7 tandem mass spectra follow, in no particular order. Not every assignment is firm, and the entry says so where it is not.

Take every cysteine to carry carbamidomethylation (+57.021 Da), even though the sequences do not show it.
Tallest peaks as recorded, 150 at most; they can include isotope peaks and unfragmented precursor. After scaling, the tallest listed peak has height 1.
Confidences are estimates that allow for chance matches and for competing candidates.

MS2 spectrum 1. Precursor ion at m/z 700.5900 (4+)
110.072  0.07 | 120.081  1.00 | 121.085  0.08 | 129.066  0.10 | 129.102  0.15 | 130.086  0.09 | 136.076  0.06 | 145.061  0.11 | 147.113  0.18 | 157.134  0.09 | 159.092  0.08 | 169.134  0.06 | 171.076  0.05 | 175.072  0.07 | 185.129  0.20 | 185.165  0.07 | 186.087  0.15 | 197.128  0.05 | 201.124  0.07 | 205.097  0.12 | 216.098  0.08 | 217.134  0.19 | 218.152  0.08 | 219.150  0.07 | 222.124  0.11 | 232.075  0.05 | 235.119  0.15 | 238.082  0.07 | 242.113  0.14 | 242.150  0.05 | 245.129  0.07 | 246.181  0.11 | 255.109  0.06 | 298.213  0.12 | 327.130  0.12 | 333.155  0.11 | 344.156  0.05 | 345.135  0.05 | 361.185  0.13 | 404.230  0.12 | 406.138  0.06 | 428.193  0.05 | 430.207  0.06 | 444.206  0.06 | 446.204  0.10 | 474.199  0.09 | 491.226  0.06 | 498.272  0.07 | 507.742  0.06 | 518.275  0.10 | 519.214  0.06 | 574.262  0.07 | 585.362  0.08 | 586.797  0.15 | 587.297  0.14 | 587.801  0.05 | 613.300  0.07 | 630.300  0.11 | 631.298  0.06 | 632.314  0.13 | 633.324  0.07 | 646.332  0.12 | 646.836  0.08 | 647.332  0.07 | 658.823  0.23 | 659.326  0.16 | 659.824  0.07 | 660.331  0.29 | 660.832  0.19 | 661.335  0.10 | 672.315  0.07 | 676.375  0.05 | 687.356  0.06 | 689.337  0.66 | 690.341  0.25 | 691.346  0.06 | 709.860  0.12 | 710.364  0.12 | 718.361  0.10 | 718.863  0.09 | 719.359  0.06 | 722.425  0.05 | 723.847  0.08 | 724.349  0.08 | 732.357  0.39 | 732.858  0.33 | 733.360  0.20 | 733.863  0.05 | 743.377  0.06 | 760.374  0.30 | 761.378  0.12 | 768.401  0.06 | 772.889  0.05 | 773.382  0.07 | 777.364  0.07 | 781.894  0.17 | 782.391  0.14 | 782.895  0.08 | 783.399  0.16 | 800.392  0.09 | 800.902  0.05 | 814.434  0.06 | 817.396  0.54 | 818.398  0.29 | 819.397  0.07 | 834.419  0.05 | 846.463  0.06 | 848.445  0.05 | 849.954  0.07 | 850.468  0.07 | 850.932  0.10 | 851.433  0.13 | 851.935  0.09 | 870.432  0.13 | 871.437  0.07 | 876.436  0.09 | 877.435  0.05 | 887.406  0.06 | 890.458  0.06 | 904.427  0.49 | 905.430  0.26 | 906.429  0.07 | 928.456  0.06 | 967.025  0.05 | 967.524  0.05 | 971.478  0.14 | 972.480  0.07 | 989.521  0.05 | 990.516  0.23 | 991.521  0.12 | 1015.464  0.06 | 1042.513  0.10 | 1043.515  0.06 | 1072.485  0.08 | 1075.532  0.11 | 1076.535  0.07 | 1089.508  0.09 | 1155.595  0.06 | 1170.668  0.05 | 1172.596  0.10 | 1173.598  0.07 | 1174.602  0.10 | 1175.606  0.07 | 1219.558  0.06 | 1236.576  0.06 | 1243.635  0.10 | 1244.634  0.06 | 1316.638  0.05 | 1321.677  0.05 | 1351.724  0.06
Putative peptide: SGPFGQIFRPDNFVFGQSGAGNNWAK via the M+1 peak (90%)
Modifications: none | Molecular formula: C128H180N36O36 | Matched intensity: 59%
Fragment ions: 120.081: imm. F, 121.085: imm. F isotope, 129.066: int. GA, 129.102: y1-H2O, 130.086: y1-NH3, 145.061: b2, 147.113: y1, 159.092: imm. W, 186.087: int. GQ, 201.124: y2-NH3, 205.097: int. FG, 216.098: int. QS, 217.134: int. PF-CO, 218.152: y2, 242.113: b3, 242.150: int. QI, 245.129: int. PF, 327.130: int. PDN, 333.155: int. FGQ, 344.156: int. QSGA, 361.185: int. NFV, 404.230: y3, 428.193: b5-H2O, 430.207: int. PFGQ, 444.206: y9-NH3++, 446.204: b5, 474.199: int. PDNF, 507.742: y10-H2O++, 518.275: y4, 574.262: b6, 632.314: y5, 658.823: b12++, 659.326: b12++ isotope, 659.824: b12++ 2nd isotope, 672.315: y6-NH3, 689.337: y6, 690.341: y6 isotope, 691.346: y6 2nd isotope, 723.847: b13-NH3++, 724.349: b13-NH3++ isotope, 732.357: b13++, 732.858: b13++ isotope, 733.360: b13++ 2nd isotope, 733.863: b13++ 3rd isotope, 760.374: y7, 761.378: y7 isotope, 772.889: b14-H2O++, 773.382: b14-NH3++, 781.894: b14++, 782.391: b14++ isotope, 782.895: b14++ 2nd isotope, 817.396: y8, 818.398: y8 isotope, 819.397: y8 2nd isotope, 834.419: b8, 887.406: y9-NH3, 904.427: y9, 905.430: y9 isotope, 906.429: y9 2nd isotope, 990.516: b9, 991.521: b9 isotope, 1015.464: y10-NH3, 1072.485: y11-NH3, 1089.508: y11, 1219.558: y12-NH3, 1236.576: y12, 1316.638: b12

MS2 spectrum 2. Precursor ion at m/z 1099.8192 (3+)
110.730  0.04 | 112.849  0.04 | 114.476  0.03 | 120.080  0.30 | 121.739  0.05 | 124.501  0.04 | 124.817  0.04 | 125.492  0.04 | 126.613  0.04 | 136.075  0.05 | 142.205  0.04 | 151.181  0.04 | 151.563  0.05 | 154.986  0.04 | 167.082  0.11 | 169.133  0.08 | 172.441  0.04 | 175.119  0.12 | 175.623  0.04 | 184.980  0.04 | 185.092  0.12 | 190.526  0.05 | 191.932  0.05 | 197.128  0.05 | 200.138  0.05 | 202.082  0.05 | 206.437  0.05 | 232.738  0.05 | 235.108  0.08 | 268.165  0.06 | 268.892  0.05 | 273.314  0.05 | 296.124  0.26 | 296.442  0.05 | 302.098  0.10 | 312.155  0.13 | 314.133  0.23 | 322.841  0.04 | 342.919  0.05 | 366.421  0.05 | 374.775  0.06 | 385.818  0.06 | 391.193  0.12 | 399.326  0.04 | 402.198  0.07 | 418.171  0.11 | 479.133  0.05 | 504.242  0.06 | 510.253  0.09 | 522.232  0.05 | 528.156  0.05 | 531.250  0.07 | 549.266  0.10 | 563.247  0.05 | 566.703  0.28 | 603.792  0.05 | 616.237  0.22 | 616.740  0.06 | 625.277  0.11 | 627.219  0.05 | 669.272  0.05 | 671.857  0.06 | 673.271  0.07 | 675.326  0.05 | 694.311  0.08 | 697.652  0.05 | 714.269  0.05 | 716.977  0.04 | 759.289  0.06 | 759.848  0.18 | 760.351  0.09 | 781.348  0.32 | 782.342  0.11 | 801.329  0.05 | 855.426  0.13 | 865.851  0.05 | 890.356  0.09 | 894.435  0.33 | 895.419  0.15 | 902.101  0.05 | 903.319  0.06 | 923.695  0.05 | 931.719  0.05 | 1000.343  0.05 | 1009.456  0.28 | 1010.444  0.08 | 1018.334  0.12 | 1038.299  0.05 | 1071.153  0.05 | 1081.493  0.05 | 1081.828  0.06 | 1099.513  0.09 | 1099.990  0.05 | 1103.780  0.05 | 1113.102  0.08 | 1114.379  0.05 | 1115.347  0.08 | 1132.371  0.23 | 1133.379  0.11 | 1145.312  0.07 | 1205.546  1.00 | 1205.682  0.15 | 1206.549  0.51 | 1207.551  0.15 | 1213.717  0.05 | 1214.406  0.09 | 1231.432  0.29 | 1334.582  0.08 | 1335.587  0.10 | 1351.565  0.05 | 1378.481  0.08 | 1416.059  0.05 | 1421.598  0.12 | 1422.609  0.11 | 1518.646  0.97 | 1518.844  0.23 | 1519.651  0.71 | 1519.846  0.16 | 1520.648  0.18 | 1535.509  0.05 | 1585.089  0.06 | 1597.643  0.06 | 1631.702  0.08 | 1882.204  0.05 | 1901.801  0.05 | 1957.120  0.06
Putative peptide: N[+0.9840]GEENKDDDNVFSSNLPSEPVDISTAMSER (90%)
Modifications: deamidation on N1 | Molecular formula: C134H209N37O58S | Precursor mass error: +2.9 ppm | Matched intensity: 27%
Fragment ions: 120.080: imm. F, 175.119: y1, 296.124: int. PSE-H2O, 302.098: b3, 312.155: int. PVD, 314.133: int. PSE, 391.193: y3, 402.198: int. SSNL, 510.253: int. PSEPV, 522.232: y4, 528.156: b5-NH3, 566.703: b10++, 616.237: b11++, 616.740: b11++ isotope, 625.277: int. PSEPVD, 673.271: b6, 694.311: y6, 759.848: y14++, 760.351: y14++ isotope, 781.348: y7, 890.356: b16++, 894.435: y8, 903.319: b8, 1000.343: b9-H2O, 1009.456: y9, 1114.379: b10-H2O

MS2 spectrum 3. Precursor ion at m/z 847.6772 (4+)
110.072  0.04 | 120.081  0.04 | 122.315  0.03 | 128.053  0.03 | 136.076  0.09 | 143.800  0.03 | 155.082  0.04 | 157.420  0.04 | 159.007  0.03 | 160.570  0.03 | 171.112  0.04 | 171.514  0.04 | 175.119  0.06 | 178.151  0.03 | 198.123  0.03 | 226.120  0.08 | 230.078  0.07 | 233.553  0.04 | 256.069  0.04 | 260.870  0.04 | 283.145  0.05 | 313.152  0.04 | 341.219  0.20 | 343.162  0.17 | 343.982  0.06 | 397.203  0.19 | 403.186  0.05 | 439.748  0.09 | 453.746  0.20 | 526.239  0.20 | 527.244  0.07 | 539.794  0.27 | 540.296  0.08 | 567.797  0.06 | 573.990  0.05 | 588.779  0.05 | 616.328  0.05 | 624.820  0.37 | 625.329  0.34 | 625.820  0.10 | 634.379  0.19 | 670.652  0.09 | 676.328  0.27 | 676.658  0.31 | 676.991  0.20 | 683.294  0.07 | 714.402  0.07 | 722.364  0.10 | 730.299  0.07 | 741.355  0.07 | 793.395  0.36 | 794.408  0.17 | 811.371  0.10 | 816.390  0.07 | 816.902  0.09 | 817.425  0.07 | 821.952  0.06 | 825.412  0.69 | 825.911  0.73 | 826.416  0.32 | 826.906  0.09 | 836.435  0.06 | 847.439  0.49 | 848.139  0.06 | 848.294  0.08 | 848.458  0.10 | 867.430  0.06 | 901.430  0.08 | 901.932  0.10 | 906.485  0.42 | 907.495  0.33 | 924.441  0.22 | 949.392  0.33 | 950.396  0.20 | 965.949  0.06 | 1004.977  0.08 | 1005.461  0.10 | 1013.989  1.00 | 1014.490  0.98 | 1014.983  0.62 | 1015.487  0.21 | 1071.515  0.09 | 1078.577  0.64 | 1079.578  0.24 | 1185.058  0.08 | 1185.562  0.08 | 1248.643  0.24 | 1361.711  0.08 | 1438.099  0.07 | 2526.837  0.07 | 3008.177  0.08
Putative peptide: PGYHAPVALLNDIPQSTEQYDPFAEHRPPK (90%)
Modifications: none | Molecular formula: C154H227N41O46 | Precursor mass error: +3.3 ppm | Matched intensity: 60%
Fragment ions: 110.072: imm. H, 120.081: imm. F, 136.076: imm. Y, 155.082: b2, 171.112: y3++, 198.123: int. PQ-CO, 226.120: int. PQ, 230.078: int. ND, 313.152: int. PQS, 341.219: y3, 343.162: int. LND, 397.203: b8++, 453.746: b9++, 526.239: b5, 527.244: b5 isotope, 539.794: y9++, 540.296: y9++ isotope, 624.820: b12++, 634.379: y5, 676.328: y17+++, 676.658: y17+++ isotope, 676.991: y17+++ 2nd isotope, 722.364: b7, 793.395: b8, 817.425: y7-NH3, 901.430: y15++, 901.932: y15++ isotope, 906.485: b9, 907.495: b9 isotope, 1004.977: y17-H2O++, 1005.461: y17-NH3++, 1013.989: y17++, 1014.490: y17++ isotope, 1014.983: y17++ 2nd isotope, 1015.487: y17++ 3rd isotope, 1078.577: y9, 1079.578: y9 isotope, 1185.058: y20++, 1185.562: y20++ isotope, 1248.643: b12, 1361.711: b13

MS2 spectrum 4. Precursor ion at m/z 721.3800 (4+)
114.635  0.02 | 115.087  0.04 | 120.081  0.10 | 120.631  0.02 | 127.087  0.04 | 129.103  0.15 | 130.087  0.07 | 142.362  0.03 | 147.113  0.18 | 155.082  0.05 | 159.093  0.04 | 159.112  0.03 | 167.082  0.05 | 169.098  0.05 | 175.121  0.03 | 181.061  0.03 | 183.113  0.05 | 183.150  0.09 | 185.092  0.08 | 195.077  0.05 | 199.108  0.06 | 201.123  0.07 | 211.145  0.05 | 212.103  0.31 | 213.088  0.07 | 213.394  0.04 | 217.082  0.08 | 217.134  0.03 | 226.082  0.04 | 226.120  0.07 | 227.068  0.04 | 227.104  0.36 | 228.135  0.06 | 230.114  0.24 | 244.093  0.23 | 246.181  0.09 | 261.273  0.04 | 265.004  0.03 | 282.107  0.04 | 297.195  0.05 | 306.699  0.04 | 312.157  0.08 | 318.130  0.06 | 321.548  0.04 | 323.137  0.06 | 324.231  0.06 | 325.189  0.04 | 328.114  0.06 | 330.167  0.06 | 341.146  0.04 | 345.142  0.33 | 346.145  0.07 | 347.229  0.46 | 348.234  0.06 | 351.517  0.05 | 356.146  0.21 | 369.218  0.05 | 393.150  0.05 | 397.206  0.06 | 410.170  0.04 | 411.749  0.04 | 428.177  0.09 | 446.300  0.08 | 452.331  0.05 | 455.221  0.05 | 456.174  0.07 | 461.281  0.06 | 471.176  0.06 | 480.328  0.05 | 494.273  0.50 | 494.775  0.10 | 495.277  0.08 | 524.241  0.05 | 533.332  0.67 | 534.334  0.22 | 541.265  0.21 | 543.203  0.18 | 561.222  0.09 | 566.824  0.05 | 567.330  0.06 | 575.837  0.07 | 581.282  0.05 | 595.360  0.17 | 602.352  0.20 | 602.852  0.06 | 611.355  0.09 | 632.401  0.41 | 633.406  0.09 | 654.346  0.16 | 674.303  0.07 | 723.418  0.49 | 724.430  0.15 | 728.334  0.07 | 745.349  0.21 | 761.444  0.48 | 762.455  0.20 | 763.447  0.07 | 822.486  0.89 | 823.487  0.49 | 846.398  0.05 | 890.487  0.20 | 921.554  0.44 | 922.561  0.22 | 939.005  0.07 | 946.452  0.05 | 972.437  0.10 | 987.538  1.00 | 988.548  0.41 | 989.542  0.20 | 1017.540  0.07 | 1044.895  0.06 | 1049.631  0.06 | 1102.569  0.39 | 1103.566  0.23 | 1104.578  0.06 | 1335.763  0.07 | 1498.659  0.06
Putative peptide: RPLIDQVVQTALSETQ[+0.9840]DPEEVSVTVK (60%) or RPLIDQVVQTALSETQDPEEVSVTVK via the M+1 peak (35%)
Fragment ions (top candidate): 129.103: y1-H2O, 130.087: y1-NH3, 147.113: y1, 175.121: b3-H2O++, 183.113: int. LS-H2O, 183.150: int. PL-CO, 185.092: int. DP-CO, 199.108: int. PE-CO, 201.123: int. LS, 211.145: int. PL, 212.103: int. QT-H2O, 213.088: int. DP, 217.082: int. SE, 227.104: int. PE, 228.135: int. QV, 230.114: int. QT, 244.093: int. DQ, 246.181: y2, 312.157: int. LSE-H2O, 318.130: int. SET, 324.231: int. PLI, 330.167: int. LSE, 347.229: y3, 348.234: y3 isotope, 356.146: int. PEE, 411.749: b7++, 446.300: y4, 461.281: b8++, 471.176: int. Q[+0.9840]DPE, 480.328: b4, 494.273: y9++, 494.775: y9++ isotope, 495.277: y9++ 2nd isotope, 533.332: y5, 534.334: y5 isotope, 566.824: b10-H2O++, 567.330: b10-H2O++ isotope, 575.837: b10++, 595.360: b5, 602.352: b11-H2O++, 602.852: b11-H2O++ isotope, 611.355: b11++, 632.401: y6, 633.406: y6 isotope, 723.418: b6, 761.444: y7, 822.486: b7, 823.487: b7 isotope, 890.487: y8, 921.554: b8, 922.561: b8 isotope, 987.538: y9, 988.548: y9 isotope, 1102.569: y10, 1103.566: y10 isotope, 1104.578: y10 2nd isotope

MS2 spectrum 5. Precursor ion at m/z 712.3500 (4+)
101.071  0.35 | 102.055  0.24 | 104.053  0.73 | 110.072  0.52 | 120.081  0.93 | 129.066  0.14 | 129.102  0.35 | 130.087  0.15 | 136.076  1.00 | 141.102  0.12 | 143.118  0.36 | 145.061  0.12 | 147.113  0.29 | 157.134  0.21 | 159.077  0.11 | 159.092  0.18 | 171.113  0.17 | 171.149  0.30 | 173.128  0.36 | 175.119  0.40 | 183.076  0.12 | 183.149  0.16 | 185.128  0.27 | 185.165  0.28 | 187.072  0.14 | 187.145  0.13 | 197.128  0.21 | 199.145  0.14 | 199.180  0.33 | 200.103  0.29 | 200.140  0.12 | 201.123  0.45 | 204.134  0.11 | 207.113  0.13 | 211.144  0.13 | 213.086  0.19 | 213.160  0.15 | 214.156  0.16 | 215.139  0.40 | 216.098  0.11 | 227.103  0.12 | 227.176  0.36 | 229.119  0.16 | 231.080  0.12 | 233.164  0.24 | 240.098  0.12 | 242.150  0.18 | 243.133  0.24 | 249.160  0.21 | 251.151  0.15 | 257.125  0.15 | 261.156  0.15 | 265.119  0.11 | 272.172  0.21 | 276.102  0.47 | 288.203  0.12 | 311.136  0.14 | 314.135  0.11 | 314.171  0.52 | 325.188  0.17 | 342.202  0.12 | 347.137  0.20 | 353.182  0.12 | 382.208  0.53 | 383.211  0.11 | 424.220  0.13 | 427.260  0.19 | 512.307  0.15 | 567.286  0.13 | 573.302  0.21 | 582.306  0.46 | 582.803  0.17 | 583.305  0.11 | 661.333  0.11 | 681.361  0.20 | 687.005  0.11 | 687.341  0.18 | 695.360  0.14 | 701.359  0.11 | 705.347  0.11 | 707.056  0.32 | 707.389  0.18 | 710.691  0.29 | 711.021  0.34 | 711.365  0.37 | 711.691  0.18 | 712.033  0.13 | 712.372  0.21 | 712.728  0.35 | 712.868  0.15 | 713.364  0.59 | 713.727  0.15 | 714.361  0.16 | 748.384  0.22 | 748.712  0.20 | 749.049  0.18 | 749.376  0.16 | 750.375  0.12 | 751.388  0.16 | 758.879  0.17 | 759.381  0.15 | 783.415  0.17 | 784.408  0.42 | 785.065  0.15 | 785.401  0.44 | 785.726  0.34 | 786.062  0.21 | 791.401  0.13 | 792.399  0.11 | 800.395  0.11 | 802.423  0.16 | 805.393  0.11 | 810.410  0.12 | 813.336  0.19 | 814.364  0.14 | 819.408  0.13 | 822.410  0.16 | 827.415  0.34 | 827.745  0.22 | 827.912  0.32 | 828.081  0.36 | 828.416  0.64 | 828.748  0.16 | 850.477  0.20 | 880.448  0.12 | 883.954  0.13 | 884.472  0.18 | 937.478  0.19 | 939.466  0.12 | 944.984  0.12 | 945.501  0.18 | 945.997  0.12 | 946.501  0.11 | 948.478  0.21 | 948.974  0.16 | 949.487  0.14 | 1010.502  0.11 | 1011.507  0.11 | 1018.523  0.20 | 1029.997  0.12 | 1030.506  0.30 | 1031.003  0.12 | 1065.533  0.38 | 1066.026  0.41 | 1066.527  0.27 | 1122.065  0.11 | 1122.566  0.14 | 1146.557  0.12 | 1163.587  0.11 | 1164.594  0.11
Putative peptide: SGMAQQIAYEIHLEQQSEEELQKR via the M+1 peak (85%) or something else (15%)
Modifications: none | Molecular formula: C120H193N35O43S | Matched intensity: 31%
Fragment ions: 101.071: imm. Q, 102.055: imm. E, 104.053: imm. M, 110.072: imm. H, 136.076: imm. Y, 145.061: b2, 175.119: y1, 276.102: b3, 347.137: b4, 687.005: y16+++, 687.341: y16+++ isotope, 710.691: y17+++, 711.021: y17+++ isotope, 748.384: y18+++, 748.712: y18+++ isotope, 749.049: y18+++ 2nd isotope, 758.879: y12++, 759.381: y12++ isotope, 785.401: y6-NH3, 827.415: y13++, 827.912: y13++ isotope, 828.416: y13++ 2nd isotope, 883.954: y14++, 939.466: y15-H2O++, 948.478: y15++, 948.974: y15++ isotope, 1018.523: y8, 1029.997: y16++, 1030.506: y16++ isotope, 1031.003: y16++ 2nd isotope, 1065.533: y17++, 1066.026: y17++ isotope, 1066.527: y17++ 2nd isotope, 1122.065: y18++, 1122.566: y18++ isotope, 1146.557: y9

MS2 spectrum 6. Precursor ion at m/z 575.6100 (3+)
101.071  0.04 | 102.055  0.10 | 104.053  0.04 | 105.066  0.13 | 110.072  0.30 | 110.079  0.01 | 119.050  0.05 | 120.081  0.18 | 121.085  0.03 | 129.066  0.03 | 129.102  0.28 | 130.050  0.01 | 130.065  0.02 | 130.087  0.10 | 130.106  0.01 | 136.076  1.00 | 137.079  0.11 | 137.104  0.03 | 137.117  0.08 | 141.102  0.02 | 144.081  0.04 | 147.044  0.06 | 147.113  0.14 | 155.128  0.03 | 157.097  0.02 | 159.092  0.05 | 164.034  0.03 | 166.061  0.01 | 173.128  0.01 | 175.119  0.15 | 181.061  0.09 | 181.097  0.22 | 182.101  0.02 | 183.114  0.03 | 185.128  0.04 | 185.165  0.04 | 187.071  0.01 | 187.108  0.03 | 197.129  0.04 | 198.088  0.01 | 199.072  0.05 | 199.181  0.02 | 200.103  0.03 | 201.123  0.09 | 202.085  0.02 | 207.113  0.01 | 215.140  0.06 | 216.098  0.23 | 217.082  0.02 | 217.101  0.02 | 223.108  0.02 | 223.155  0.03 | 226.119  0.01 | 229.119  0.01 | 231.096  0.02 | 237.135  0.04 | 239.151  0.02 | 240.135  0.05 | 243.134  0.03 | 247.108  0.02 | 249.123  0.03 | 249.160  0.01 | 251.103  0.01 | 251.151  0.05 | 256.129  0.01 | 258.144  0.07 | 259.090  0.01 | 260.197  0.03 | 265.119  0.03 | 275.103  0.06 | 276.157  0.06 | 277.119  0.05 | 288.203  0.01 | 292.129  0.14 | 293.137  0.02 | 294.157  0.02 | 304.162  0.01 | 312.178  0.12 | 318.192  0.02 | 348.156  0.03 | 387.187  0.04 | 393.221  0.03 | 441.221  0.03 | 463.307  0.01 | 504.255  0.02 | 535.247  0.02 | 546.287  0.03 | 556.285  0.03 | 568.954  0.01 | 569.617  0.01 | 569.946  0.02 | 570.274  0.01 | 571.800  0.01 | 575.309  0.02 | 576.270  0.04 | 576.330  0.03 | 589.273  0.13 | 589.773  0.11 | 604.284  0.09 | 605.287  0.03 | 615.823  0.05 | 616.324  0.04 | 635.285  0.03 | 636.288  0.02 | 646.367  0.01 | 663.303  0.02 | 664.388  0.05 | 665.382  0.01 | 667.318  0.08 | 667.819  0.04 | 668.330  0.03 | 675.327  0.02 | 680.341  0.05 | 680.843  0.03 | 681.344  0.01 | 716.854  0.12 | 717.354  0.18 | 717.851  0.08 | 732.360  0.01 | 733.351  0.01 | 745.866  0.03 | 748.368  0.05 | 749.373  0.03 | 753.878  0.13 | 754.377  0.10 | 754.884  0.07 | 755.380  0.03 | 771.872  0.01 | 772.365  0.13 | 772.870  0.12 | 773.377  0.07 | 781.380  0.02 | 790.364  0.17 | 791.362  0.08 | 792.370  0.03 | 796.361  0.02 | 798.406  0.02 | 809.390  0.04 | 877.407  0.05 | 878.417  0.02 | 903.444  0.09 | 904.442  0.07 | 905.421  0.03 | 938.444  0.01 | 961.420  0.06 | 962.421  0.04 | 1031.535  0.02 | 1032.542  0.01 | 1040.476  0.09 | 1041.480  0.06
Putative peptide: YQVGVHYELTEEEK via the M+1 peak (90%)
Modifications: none | Molecular formula: C77H114N18O27 | Matched intensity: 45%
Fragment ions: 101.071: imm. Q, 102.055: imm. E, 110.072: imm. H, 129.102: y1-H2O, 130.087: y1-NH3, 136.076: imm. Y, 137.079: imm. Y isotope, 147.113: y1, 258.144: y2-H2O, 275.103: b2-NH3, 276.157: y2, 292.129: b2, 294.157: int. GVH, 387.187: y3-H2O, 589.273: y9++, 589.773: y9++ isotope, 635.285: y5, 636.288: y5 isotope, 667.318: y11++, 667.819: y11++ isotope, 716.854: y12++, 717.354: y12++ isotope, 717.851: y12++ 2nd isotope, 748.368: y6, 749.373: y6 isotope, 771.872: y13-H2O++, 772.365: y13-NH3++, 772.870: y13-NH3++ isotope, 773.377: y13-NH3++ 2nd isotope, 877.407: y7, 878.417: y7 isotope, 1040.476: y8, 1041.480: y8 isotope

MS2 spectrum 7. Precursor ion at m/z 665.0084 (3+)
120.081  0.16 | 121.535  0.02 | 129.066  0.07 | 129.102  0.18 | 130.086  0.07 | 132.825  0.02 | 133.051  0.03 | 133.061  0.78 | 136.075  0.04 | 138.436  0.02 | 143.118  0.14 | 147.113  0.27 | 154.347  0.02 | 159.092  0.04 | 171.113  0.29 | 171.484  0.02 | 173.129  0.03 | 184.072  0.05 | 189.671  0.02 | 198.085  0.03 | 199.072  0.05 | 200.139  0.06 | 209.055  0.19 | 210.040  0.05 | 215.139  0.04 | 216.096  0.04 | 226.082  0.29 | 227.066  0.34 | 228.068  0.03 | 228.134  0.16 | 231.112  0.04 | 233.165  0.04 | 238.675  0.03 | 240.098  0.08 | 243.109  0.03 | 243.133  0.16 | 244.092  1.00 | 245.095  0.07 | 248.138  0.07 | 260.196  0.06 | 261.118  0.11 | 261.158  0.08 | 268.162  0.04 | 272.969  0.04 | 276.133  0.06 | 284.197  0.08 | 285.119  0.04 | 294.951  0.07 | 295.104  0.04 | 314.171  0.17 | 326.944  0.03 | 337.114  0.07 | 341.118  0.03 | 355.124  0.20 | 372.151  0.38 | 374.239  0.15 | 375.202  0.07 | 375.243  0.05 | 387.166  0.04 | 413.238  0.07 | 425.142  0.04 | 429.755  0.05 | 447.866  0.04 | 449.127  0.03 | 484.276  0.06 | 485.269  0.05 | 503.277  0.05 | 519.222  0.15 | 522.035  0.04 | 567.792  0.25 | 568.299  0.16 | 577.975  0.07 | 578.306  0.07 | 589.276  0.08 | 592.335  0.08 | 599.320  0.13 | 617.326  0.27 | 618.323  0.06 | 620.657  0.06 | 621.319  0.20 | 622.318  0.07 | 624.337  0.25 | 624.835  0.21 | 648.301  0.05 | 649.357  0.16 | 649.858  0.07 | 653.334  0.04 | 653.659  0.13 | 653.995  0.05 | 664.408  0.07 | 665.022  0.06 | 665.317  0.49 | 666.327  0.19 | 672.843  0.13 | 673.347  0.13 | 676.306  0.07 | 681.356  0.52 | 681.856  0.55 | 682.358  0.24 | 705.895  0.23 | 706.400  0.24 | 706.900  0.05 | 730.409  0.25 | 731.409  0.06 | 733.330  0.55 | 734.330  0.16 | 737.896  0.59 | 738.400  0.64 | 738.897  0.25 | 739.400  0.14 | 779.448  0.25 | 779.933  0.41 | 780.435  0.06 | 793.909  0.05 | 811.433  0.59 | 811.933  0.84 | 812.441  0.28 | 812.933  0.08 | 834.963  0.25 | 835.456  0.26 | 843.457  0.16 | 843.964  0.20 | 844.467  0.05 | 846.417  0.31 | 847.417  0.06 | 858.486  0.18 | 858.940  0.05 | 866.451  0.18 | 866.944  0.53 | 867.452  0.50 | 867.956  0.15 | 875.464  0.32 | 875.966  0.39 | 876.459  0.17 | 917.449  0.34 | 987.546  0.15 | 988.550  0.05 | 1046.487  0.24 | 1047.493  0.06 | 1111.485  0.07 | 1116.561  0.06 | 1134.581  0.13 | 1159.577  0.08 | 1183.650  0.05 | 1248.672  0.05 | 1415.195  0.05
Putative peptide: DQQFLNLM[+15.9949]EKLNENIK (99%)
Modifications: oxidation on M8 | Molecular formula: C86H141N23O29S | Precursor mass error: +2.4 ppm | Matched intensity: 59%
Fragment ions: 120.081: imm. F, 129.102: y1-H2O, 130.086: y1-NH3, 147.113: y1, 200.139: int. LN-CO, 216.096: a2, 226.082: b2-H2O, 227.066: b2-NH3, 228.068: b2-NH3 isotope, 228.134: int. LN, 233.165: int. FL-CO, 244.092: b2, 245.095: b2 isotope, 248.138: int. QF-CO, 260.196: y2, 261.158: int. FL, 276.133: int. QF, 355.124: b3-NH3, 372.151: b3, 374.239: y3, 375.202: int. FLN, 375.243: y3 isotope, 429.755: y7++, 485.269: y4-H2O, 503.277: y4, 519.222: b4, 567.792: y9++, 592.335: y10-CH4SO++, 617.326: y5, 618.323: y5 isotope, 624.337: y10++, 624.835: y10++ isotope, 649.357: y11-CH4SO++, 649.858: y11-CH4SO++ isotope, 672.843: y11-NH3++, 673.347: y11-NH3++ isotope, 681.356: y11++, 681.856: y11++ isotope, 682.358: y11++ 2nd isotope, 705.895: y12-CH4SO++, 706.400: y12-CH4SO++ isotope, 706.900: y12-CH4SO++ 2nd isotope, 730.409: y6, 731.409: y6 isotope, 737.896: y12++, 738.400: y12++ isotope, 738.897: y12++ 2nd isotope, 739.400: y12++ 3rd isotope, 811.433: y13++, 811.933: y13++ isotope, 812.441: y13++ 2nd isotope, 866.451: y14-H2O++, 866.944: y14-NH3++, 867.452: y14-NH3++ isotope, 867.956: y14-NH3++ 2nd isotope, 875.464: y14++, 875.966: y14++ isotope, 987.546: y8, 988.550: y8 isotope, 1116.561: y9-H2O, 1134.581: y9

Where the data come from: Origin (species): Homo sapiens. Enzyme used for proteolysis: trypsin. Fragmentation was done with HCD.